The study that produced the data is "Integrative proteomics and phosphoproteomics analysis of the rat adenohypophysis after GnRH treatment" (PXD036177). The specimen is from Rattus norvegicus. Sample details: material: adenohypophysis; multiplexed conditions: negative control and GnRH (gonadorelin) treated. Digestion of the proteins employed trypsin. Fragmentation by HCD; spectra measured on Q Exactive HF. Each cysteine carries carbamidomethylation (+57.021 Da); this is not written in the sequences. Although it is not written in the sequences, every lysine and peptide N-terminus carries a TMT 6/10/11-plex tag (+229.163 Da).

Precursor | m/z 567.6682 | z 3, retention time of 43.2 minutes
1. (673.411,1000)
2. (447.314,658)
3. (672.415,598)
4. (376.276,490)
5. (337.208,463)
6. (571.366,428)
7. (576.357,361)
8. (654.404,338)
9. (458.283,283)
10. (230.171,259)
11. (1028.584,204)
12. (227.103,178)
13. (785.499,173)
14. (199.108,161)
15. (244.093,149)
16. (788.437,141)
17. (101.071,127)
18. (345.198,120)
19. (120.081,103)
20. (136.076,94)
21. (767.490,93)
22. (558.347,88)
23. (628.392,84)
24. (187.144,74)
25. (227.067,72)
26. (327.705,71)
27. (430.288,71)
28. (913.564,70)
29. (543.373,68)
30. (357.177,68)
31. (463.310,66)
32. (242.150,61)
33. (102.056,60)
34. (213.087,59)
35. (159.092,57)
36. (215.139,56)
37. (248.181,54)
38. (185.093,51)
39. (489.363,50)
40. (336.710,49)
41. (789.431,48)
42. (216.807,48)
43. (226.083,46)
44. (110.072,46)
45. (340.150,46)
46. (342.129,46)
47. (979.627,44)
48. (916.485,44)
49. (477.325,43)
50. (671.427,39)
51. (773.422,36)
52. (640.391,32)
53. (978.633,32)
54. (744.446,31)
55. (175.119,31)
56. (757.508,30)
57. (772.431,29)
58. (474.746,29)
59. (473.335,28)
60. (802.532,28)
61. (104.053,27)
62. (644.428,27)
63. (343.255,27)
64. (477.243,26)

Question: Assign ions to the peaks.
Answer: {"101.071": "Q immonium", "102.056": "E immonium", "185.093": "int DP-CO", "187.144": "int IT-CO", "199.108": "int PE-CO", "213.087": "int DP", "215.139": "int IT", "227.103": "int PE", "230.171": "cleaved tag", "242.150": "int LQ", "244.093": "int QD", "337.208": "y_4++", "342.129": "int DPE", "345.198": "b_1", "357.177": "int LQD", "376.276": "y_1", "430.288": "a_2", "447.314": "y_2", "458.283": "b_2", "543.373": "a_3", "558.347": "y_3-H2O", "571.366": "b_3", "576.357": "y_3", "654.404": "b_4-H2O", "672.415": "b_4", "673.411": "y_4", "757.508": "a_5", "767.490": "b_5-H2O", "785.499": "b_5", "788.437": "y_5", "913.564": "b_6", "1028.584": "b_7"}

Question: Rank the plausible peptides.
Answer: DLITLQDPEAK
Confidence: secure

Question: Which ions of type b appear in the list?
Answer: b1, b2, b3, b4, b5, b6 and b7.